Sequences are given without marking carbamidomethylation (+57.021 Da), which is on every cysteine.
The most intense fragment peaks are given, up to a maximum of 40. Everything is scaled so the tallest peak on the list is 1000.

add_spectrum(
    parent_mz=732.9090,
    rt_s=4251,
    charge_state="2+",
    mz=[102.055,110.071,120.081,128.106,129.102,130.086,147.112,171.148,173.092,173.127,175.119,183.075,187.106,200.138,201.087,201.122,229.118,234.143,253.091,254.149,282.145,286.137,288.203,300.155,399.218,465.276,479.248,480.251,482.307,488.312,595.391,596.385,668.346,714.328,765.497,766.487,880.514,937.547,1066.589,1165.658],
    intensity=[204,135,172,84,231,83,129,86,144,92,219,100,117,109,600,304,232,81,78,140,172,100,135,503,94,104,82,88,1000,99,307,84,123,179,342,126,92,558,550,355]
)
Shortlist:
* EAVVEGDGILPPLR (very strong, 99%)
Mods: none; Monoisotopic mass: 1463.7984 Da; Bond coverage: 9 of 13; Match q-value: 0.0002; Protein's organism: Homo sapiens; Order not fixed by the main ion series: E1-A2, G6-D7, G8-I9
Matched peaks:
| m/z | ion |
|---|---|
| 102.055 | a_1 |
| 173.092 | a_2 |
| 175.119 | y_1 |
| 183.075 | b_2-H2O |
| 201.087 | b_2 |
| 201.122 | VE-CO internal |
| 229.118 | VE internal |
| 282.145 | b_3-H2O |
| 286.137 | VEG internal |
| 288.203 | y_2 |
| 300.155 | b_3 |
| 399.218 | b_4 |
| 482.307 | y_4 |
| 595.391 | y_5 |
| 765.497 | y_7 |
| 937.547 | y_9 |
| 1066.589 | y_10 |
| 1165.658 | y_11 |

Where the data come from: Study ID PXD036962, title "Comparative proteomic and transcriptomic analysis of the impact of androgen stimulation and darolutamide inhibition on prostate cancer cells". Taxon: Homo sapiens. VCaP cells lysed in 5% SDS, trypsin digestion (S-trap), high-pH reverse phase fractionation into 6 fractions, 2 h nanoLC-MS/MS on Q Exactive Plus, label-free quantification with MaxQuant. Recorded for this sample: strain: VCaP; material: prostate cancer cell line. Digestion was done with trypsin. These are HCD spectra acquired on Q Exactive Plus.